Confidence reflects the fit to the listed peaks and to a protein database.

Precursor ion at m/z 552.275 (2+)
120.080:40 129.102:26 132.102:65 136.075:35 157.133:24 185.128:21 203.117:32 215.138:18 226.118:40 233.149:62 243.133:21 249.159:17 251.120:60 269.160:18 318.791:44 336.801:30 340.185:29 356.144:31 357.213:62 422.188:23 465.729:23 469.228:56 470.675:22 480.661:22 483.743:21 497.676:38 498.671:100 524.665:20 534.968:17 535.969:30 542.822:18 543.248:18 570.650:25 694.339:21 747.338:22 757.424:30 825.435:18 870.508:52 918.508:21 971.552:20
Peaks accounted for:
- 132.102: y1
- 357.213: y3
- 251.120: a2
- 469.228: int PEEL
- 120.080: F immonium
- 356.144: int PEE
- 340.185: y3-NH3
- 747.338: b6
- 243.133: y2-NH3
- 694.339: int PEELPQ
- 825.435: y7
Plausible peptides:
1. FMPEELPQL, 90%
Mods: none
Calculated mass: 1102.5369 Da
Matched intensity: 33%
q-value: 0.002
Organism: Homo sapiens
Neutral mass: 1102.535 Da
Residues whose order the peaks leave open: F1-M2, P3-L6, P7-Q8

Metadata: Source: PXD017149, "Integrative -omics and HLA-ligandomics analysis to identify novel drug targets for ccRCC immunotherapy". Sample source (organism): Homo sapiens. Conditions of this sample: material: tumor tissue; clinical group: clear cell renal cell carcinoma; extract: HLA class I peptides (W6/32 immunoprecipitation). No digest: the peptides were measured without adding a protease. Spectra from LTQ Orbitrap, fragmentation method HCD.